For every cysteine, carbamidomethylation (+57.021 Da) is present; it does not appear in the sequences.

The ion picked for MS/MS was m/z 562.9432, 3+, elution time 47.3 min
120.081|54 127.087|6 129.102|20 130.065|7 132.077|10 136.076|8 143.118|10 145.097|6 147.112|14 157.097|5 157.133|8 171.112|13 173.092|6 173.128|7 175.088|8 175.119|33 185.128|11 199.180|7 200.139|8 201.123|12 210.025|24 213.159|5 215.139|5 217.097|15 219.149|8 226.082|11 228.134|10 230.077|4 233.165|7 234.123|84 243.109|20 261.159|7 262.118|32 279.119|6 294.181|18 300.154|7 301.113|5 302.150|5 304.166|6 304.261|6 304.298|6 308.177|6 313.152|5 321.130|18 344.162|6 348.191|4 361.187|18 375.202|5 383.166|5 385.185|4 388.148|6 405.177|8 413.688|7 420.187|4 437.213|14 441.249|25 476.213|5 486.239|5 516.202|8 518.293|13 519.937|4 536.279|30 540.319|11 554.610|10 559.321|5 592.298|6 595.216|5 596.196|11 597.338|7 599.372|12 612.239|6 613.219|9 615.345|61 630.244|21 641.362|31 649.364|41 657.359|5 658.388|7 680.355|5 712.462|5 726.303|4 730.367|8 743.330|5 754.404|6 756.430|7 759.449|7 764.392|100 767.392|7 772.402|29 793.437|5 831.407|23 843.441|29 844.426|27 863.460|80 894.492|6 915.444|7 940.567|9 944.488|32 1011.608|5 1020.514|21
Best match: NQSADNITAMTVFFK
How sure: near certain, 99%
Mods: none | Chemical formula: C74H115N19O24S | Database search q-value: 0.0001 | Protein match: Serine-threonine phosophatase 2C (PP2C) (TGGT1_231850, A0A125YZ63) | Protein's organism: Toxoplasma gondii | Observed mass: 1685.808 Da
Fragment assignments:
120.081	F immonium
129.102	y1-H2O
147.112	y1
226.082	b2-NH3
243.109	b2
294.181	y2
301.113	internal-ADN
302.150	a3
348.191	internal-TVF
383.166	b4-H2O
388.148	internal-SADN
405.177	internal-TAMT
441.249	y3
516.202	b5
540.319	y4
612.239	b6-H2O
613.219	b6-NH3
630.244	b6
641.362	y5
726.303	b7-NH3
743.330	b7
754.404	y6-H2O
772.402	y6
843.441	y7
944.488	y8
Likely interfering peptide: NFVDIVFDR/2 at m/z 562.79, with y1 175.119, b2 262.118, b3 361.187, y3 437.213, b4 476.213, y4 536.279, y5 649.364, y6 764.392, y7 863.460

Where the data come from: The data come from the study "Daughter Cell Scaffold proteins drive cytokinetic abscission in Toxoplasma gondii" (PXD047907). Sample organism: Toxoplasma gondii GT1. Protein cleavage by trypsin. Instrument used: Q Exactive.